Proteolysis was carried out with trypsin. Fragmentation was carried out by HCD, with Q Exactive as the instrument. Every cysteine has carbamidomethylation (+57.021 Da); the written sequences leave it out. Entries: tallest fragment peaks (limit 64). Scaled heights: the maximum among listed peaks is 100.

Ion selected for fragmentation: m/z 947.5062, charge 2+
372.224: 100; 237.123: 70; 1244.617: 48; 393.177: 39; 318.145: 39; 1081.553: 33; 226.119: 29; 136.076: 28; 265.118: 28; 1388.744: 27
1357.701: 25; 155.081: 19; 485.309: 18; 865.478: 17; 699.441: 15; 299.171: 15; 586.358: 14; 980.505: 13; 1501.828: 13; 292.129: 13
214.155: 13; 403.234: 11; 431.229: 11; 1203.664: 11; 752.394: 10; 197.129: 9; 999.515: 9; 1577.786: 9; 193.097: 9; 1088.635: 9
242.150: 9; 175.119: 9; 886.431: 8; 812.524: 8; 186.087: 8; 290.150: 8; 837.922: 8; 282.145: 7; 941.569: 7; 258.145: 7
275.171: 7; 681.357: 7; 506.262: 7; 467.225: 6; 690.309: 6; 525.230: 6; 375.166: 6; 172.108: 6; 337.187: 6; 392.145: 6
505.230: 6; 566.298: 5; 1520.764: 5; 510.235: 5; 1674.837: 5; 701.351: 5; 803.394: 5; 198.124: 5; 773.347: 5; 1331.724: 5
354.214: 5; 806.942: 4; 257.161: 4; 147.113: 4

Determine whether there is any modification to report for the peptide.
No reportable modification.

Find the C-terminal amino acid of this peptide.
K, that is, lysine.

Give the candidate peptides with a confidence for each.
TYQLGQDFEILTLPQK - 0.99

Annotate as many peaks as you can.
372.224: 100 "y3"; 237.123: 70 "a2"; 1244.617: 48 "?"; 393.177: 39 "b3"; 318.145: 39 "?"; 1081.553: 33 "?"; 226.119: 29 "int PQ"; 136.076: 28 "Y immonium"; 265.118: 28 "b2"; 1388.744: 27 "y12"
1357.701: 25 "?"; 155.081: 19 "?"; 485.309: 18 "y4"; 865.478: 17 "?"; 699.441: 15 "y6"; 299.171: 15 "int QLG"; 586.358: 14 "y5"; 980.505: 13 "?"; 1501.828: 13 "y13"; 292.129: 13 "int YQ"
214.155: 13 "int QL-CO"; 403.234: 11 "?"; 431.229: 11 "?"; 1203.664: 11 "y10"; 752.394: 10 "?"; 197.129: 9 "?"; 999.515: 9 "?"; 1577.786: 9 "?"; 193.097: 9 "?"; 1088.635: 9 "y9"
242.150: 9 "int QL"; 175.119: 9 "?"; 886.431: 8 "?"; 812.524: 8 "y7"; 186.087: 8 "int GQ"; 290.150: 8 "?"; 837.922: 8 "?"; 282.145: 7 "?"; 941.569: 7 "y8"; 258.145: 7 "y2-NH3"
275.171: 7 "y2"; 681.357: 7 "?"; 506.262: 7 "b4"; 467.225: 6 "?"; 690.309: 6 "?"; 525.230: 6 "?"; 375.166: 6 "b3-H2O"; 172.108: 6 "?"; 337.187: 6 "?"; 392.145: 6 "int DFE"
505.230: 6 "int DFEI"; 566.298: 5 "?"; 1520.764: 5 "?"; 510.235: 5 "?"; 1674.837: 5 "?"; 701.351: 5 "?"; 803.394: 5 "?"; 198.124: 5 "int PQ-CO"; 773.347: 5 "?"; 1331.724: 5 "y11"
354.214: 5 "y3-H2O"; 806.942: 4 "?"; 257.161: 4 "y2-H2O"; 147.113: 4 "y1"
Looks chimeric with: GYPGYLYTDLATIYER, charge 2, m/z 947.97; its peaks: y1 = 175.12; b3 = 318.15; y3 = 467.23; y5 = 681.36; y6 = 752.39; y7 = 865.48; y8 = 980.51; y9 = 1081.55; y10 = 1244.62; y11 = 1357.70; y12 = 1520.76; y13 = 1577.79; y14 = 1674.84